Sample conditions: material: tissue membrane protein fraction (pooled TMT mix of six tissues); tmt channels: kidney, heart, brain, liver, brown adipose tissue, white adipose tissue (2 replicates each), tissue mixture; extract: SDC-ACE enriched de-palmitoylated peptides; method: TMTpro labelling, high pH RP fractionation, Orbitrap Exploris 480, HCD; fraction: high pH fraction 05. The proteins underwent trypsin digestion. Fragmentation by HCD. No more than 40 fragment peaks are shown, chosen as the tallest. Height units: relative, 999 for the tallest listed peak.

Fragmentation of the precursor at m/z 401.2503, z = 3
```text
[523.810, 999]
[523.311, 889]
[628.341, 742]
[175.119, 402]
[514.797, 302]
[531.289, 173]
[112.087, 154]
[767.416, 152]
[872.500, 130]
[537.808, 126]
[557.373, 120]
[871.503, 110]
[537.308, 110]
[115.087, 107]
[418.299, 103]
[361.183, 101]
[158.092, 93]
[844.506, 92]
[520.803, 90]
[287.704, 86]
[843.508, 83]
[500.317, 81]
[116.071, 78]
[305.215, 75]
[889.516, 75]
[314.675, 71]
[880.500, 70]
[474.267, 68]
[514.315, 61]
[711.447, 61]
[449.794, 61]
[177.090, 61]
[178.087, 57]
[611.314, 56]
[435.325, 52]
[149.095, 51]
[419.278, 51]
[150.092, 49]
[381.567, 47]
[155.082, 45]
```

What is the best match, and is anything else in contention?
(+304.21)-LRPGLGER
P(correct): 99%
Other contenders: none

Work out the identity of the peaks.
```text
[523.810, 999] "unassigned"
[523.311, 889] "unassigned"
[628.341, 742] "y6"
[175.119, 402] "y1"
[514.797, 302] "unassigned"
[531.289, 173] "y5"
[112.087, 154] "imm R-NH3"
[767.416, 152] "y7-NH3"
[872.500, 130] "unassigned"
[537.808, 126] "unassigned"
[557.373, 120] "b2-NH3"
[871.503, 110] "unassigned"
[537.308, 110] "unassigned"
[115.087, 107] "unassigned"
[418.299, 103] "b1"
[361.183, 101] "y3"
[158.092, 93] "y1-NH3"
[844.506, 92] "unassigned"
[520.803, 90] "unassigned"
[287.704, 86] "b2++"
[843.508, 83] "unassigned"
[500.317, 81] "unassigned"
[116.071, 78] "unassigned"
[305.215, 75] "intact tag"
[889.516, 75] "unassigned"
[314.675, 71] "y6++"
[880.500, 70] "unassigned"
[474.267, 68] "y4"
[514.315, 61] "b7++"
[711.447, 61] "b4-NH3"
[449.794, 61] "b6++"
[177.090, 61] "unassigned"
[178.087, 57] "unassigned"
[611.314, 56] "y6-NH3"
[435.325, 52] "unassigned"
[149.095, 51] "unassigned"
[419.278, 51] "unassigned"
[150.092, 49] "unassigned"
[381.567, 47] "unassigned"
[155.082, 45] "unassigned"
```